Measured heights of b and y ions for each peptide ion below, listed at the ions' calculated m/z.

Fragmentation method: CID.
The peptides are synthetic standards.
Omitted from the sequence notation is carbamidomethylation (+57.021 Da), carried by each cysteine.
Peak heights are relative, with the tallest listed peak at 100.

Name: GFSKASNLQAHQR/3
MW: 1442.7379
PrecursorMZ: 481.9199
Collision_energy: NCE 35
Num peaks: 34
175.119 11 y1
205.097 11 b2
210.616 1 b4(2+)
220.622 10 y3(2+)
246.134 5 b5(2+)
256.140 5 y4(2+)
292.129 5 b3
303.178 27 y2
320.170 7 y5(2+)
346.672 1 b7(2+)
376.712 14 y6(2+)
403.214 23 b8(2+)
420.224 7 b4
433.733 5 y7(2+)
440.236 65 y3
467.243 45 b9(2+)
477.249 4 y8(2+)
491.261 4 b5
511.274 100 y4
512.768 67 y9(2+)
571.291 8 b11(2+)
576.815 34 y10(2+)
578.293 8 b6
620.331 100 y11(2+)
635.320 9 b12(2+)
639.332 46 y5
692.336 38 b7
752.416 4 y6
805.420 15 b8
866.459 1 y7
933.479 3 b9
953.491 1 y8
1004.516 4 b10
1024.528 1 y9

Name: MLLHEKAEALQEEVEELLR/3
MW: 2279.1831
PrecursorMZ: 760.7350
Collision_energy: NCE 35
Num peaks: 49
245.132 6 b2
248.141 1 b4(2+)
288.203 11 y2
330.190 1 y5(2+)
358.216 7 b3
376.710 1 b6(2+)
379.724 2 y6(2+)
401.287 22 y3
412.228 1 b7(2+)
444.245 1 y7(2+)
476.750 3 b8(2+)
495.275 7 b4
508.767 2 y8(2+)
512.268 16 b9(2+)
530.330 51 y4
568.810 39 b10(2+)
572.796 11 y9(2+)
624.317 37 b5
629.338 6 y10(2+)
632.840 62 b11(2+)
659.372 90 y5
664.856 1 y11(2+)
697.361 58 b12(2+)
729.378 5 y12(2+)
752.412 12 b6
758.441 1 y6
811.416 44 b14(2+)
823.449 9 b7
828.944 9 y14(2+)
875.938 30 b15(2+)
887.483 65 y7
893.465 20 y15(2+)
940.459 19 b16(2+)
952.492 19 b8
961.995 46 y16(2+)
997.001 32 b17(2+)
1016.526 100 y8
1018.537 47 y17(2+)
1023.529 17 b9
1053.543 30 b18(2+)
1075.079 2 y18(2+)
1136.613 31 b10
1144.584 43 y9
1257.668 5 y10
1264.672 9 b11
1328.706 3 y11
1393.714 1 b12
1522.757 1 b13
1750.868 1 b15

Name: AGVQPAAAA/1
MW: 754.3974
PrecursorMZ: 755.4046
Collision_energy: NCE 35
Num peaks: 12
228.134 1 b3
232.129 1 y3
303.166 1 y4
356.193 2 b4
400.219 71 y5
453.246 3 b5
524.283 13 b6
528.278 7 y6
595.320 64 b7
627.346 1 y7
666.357 100 b8
684.367 1 y8

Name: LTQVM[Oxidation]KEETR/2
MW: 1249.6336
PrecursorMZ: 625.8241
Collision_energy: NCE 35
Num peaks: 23
215.139 4 b2
276.167 48 y2
343.198 19 b3
359.202 1 b6(2+)
405.195 45 y6(2+)
405.209 45 y3
442.266 27 b4
454.729 2 y7(2+)
488.244 4 b8(2+)
518.758 96 y8(2+)
534.252 68 y4
538.768 1 b9(2+)
569.282 97 y9(2+)
589.301 21 b5
662.347 71 y5
717.396 10 b6
809.382 100 y6
846.439 18 b7
908.451 75 y7
975.482 38 b8
1036.509 15 y8
1076.529 8 b9
1137.557 2 y9

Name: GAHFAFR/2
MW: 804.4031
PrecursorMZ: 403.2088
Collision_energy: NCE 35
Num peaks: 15
129.066 1 b2
175.119 3 y1
207.100 1 b4(2+)
266.125 15 b3
316.153 1 b6(2+)
322.187 4 y2
339.180 100 y5(2+)
374.698 6 y6(2+)
393.224 22 y3
413.193 4 b4
484.230 2 b5
540.293 42 y4
631.299 2 b6
677.352 3 y5
748.389 1 y6

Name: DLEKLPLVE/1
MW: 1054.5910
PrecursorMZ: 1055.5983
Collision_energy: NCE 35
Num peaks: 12
358.161 4 b3
360.213 1 y3
457.266 8 y4
486.256 15 b4
570.350 8 y5
599.340 64 b5
696.393 3 b6
698.445 11 y6
809.477 13 b7
827.487 2 y7
908.545 100 b8
940.571 7 y8

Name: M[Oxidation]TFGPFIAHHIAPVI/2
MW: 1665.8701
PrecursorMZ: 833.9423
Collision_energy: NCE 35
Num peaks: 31
249.090 1 b2
328.223 31 y3
393.735 1 y7(2+)
396.159 3 b3
399.260 12 y4
429.253 2 y8(2+)
453.180 1 b4
550.233 2 b5
578.274 2 b10(2+)
607.856 3 y11(2+)
634.816 10 b11(2+)
636.367 4 y12(2+)
649.403 3 y6
670.334 45 b12(2+)
697.301 1 b6
709.901 18 y13(2+)
718.861 10 b13(2+)
760.425 10 y14(2+)
768.395 100 b14(2+)
786.462 14 y7
810.385 11 b7
857.499 20 y8
881.423 2 b8
970.583 6 y9
1018.482 3 b9
1155.540 5 b10
1214.704 10 y11
1268.625 22 b11
1271.726 11 y12
1339.662 79 b12
1418.794 2 y13

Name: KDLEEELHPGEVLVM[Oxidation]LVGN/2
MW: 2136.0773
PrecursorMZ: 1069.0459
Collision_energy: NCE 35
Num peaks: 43
357.213 1 b3
402.235 1 y4
486.256 2 b4
546.272 1 b9(2+)
549.270 3 y5
615.298 2 b5
639.304 1 b11(2+)
648.339 1 y6
688.838 1 b12(2+)
697.379 1 y13(2+)
744.341 5 b6
745.380 3 b13(2+)
761.423 1 y7
794.914 7 b14(2+)
826.422 1 y15(2+)
857.425 13 b7
860.491 2 y8
868.432 16 b15(2+)
890.943 3 y16(2+)
924.974 40 b16(2+)
947.485 2 y17(2+)
974.508 100 b17(2+)
989.534 1 y9
994.484 73 b8
1003.019 32 b18(2+)
1004.998 1 y18(2+)
1046.555 6 y10
1091.537 4 b9
1143.608 29 y11
1148.558 2 b10
1277.601 6 b11
1280.667 7 y12
1376.669 10 b12
1393.751 3 y13
1489.753 10 b13
1522.793 2 y14
1588.822 17 b14
1651.836 2 y15
1735.857 4 b15
1780.879 1 y16
1848.941 1 b16
1893.963 1 y17
1948.010 1 b17